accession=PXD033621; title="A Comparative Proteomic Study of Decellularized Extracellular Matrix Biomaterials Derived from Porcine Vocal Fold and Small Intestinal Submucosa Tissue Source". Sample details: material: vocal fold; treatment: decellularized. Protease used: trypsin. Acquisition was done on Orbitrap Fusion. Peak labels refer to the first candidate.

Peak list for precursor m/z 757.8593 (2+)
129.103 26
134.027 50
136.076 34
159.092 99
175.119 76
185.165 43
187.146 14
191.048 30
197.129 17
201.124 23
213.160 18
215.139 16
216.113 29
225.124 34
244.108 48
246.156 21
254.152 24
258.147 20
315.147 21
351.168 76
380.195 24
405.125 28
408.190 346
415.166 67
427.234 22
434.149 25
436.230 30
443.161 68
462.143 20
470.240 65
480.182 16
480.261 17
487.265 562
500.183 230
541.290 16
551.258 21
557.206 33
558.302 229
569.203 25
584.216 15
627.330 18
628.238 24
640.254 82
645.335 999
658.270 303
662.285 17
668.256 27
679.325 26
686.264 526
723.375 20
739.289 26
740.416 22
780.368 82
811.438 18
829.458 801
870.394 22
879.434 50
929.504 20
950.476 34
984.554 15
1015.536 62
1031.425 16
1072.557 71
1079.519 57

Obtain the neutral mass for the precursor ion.
A neutral mass of 1513.704 Da follows from (m/z − 1.00728) × 2.

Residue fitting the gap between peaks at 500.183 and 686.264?
Gap 186.081: tryptophan (W), residue mass 186.079.

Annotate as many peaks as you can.
imm. W 159.09
y1 175.12
a2 197.13
int IS 201.12
int GW-CO 216.11
b2 225.12
int GW 244.11
y2 246.16
a3 254.15
int GWA 315.15
int C[Carboxymethyl]GW 405.13
a4 415.17
b4 443.16
int GC[Carboxymethyl]GW 462.14
y5-NH3 470.24
y5 487.27
b5 500.18
y6 558.30
y7-H2O 627.33
y7 645.34
a6 658.27
b6-H2O 668.26
b6 686.26
b7-H2O 739.29
y8-H2O 740.42
y9 829.46
b8 870.39
y10 1015.54
y11 1072.56

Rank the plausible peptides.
{"[Gln->pyro-Glu]-QLGC[Carboxymethyl]GWAISAPGSAR": 0.99}
Probably mixed in: LVAFEYPSNAVEAVTQDNFR/3 at m/z 757.38, with b2 213.16, y3 436.23, y4 551.26, b6 723.38, y6 780.37, y7 879.43, y8 950.48, y9 1079.52